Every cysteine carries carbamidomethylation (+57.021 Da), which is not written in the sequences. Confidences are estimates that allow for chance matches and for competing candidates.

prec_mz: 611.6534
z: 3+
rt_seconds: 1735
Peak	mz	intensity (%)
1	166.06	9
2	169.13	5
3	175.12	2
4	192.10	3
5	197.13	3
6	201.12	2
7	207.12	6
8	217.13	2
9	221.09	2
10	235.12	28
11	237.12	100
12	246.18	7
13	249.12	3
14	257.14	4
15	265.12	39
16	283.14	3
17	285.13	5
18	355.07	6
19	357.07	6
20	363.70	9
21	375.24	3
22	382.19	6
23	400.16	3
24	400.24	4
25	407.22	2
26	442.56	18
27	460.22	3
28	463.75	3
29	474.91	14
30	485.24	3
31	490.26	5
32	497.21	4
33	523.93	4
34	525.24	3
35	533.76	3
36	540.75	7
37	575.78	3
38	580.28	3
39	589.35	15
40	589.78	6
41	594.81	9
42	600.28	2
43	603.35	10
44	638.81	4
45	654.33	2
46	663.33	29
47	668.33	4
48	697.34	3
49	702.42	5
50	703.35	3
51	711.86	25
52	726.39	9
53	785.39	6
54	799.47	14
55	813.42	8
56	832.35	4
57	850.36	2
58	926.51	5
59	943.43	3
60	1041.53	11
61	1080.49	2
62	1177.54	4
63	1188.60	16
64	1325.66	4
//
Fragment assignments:
175.12	y1 +R
375.24	y3 +VT
490.26	y4 +D
603.35	y5 +I
702.42	y6 +V
799.47	y7 +P
400.24	y7 2+
850.36	b7
237.12	y4-NH3 2+
726.39	y13-H2O 2+
832.35	b7-H2O
663.33	b12-H2O 2+
249.12	a2
Top hit: EFSENKDIAPVIDVTR
Est. probability: 90%
Calculated monoisotopic mass: 1831.9316 Da | Backbone bonds with an ion: 7 of 15 | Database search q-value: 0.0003 | Residues whose order the peaks leave open: E1-D7, I8-A9, V14-T15

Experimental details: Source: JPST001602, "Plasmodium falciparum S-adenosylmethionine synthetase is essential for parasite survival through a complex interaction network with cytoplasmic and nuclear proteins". Sample conditions: organism: Plasmodium falciparum; strain: NF54; extract: streptavidin pull-down of biotinylated proteins; method: nanoLC-MS/MS Orbitrap Exploris 480 DDA positive mode. Protease for the digest: trypsin. MS/MS fragmentation: HCD.